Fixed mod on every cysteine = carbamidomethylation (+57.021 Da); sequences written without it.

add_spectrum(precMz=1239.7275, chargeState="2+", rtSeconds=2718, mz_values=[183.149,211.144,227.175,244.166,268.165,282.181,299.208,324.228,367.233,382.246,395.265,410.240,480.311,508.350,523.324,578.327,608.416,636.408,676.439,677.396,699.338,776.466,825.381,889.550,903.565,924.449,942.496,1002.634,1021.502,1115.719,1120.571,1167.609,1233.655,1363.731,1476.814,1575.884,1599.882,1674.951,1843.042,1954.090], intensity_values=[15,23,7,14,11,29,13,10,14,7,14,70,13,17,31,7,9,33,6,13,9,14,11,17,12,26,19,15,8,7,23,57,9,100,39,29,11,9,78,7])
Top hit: ILPLAQPAVVLPVPQPEIMEVPK
Confidence: near certain, 98%
PTMs: none
Precursor mass error: +2.9 ppm
Explained intensity: 76%
Cleavages seen: 11 of 22
Order not fixed by the main ion series: L4-A5, P7-A8, P12-V13, P14-Q15, P16-V21, P22-K23
Fragment annotation: int. LP-CO = 183.15; int. LP = 211.14; b2+ = 227.18; y2+ = 244.17; int. PAV = 268.17; int. PLA = 282.18; b3+ = 324.23; int. PAVV = 367.23; int. LPLA = 395.27; int. PLAQ = 410.24; b5+ = 508.35; int. PLAQPA = 578.33; a6+ = 608.42; b6+ = 636.41; int. PEIMEV = 699.34; b9+ = 903.57; y8+ = 942.50; b10+ = 1002.63; b11+ = 1115.72; y10+ = 1167.61; y12+ = 1363.73; y13+ = 1476.81; y14+ = 1575.88; y15+ = 1674.95; y17+ = 1843.04; y18-NH3+ = 1954.09

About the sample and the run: Species sampled: Homo sapiens. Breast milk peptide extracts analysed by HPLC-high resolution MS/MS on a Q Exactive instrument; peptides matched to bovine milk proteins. Sample conditions: material: breast milk. The technique used to fragment the peptides was HCD.